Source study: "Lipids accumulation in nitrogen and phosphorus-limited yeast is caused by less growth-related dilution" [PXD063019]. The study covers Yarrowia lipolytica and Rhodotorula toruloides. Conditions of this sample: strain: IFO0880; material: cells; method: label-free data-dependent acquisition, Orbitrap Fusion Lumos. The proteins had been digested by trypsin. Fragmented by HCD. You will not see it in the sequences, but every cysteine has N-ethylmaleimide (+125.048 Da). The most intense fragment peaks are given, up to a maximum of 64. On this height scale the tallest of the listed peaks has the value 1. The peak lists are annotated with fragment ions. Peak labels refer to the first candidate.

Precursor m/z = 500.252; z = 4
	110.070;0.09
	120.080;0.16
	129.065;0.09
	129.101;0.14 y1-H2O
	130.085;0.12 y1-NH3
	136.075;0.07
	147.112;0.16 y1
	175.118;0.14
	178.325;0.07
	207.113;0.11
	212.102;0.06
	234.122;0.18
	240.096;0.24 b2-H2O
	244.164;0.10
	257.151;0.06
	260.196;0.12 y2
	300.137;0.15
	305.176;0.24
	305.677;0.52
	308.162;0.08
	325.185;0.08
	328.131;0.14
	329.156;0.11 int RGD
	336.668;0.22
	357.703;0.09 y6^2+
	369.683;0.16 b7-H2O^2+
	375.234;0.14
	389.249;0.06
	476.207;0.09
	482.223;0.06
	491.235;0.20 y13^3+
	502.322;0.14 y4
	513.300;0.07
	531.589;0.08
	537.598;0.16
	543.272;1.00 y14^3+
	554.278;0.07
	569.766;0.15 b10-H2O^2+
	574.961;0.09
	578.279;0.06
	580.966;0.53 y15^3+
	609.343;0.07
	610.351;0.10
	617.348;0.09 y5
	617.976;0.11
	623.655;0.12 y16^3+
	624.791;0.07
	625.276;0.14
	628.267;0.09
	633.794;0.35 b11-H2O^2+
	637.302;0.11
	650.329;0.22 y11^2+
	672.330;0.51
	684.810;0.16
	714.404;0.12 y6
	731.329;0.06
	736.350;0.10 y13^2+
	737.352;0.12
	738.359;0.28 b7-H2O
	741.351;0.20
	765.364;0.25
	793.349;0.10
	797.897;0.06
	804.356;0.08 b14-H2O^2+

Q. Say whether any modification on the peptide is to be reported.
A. No, none.

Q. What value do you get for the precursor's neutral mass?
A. 1996.979 Da. Working: subtract the proton mass 1.00728 from the m/z, then multiply by 4.

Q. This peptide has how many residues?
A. A total of 17 residues.

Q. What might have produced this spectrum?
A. {"EQIRGDGERDQPDELIK": "firm, 99%"}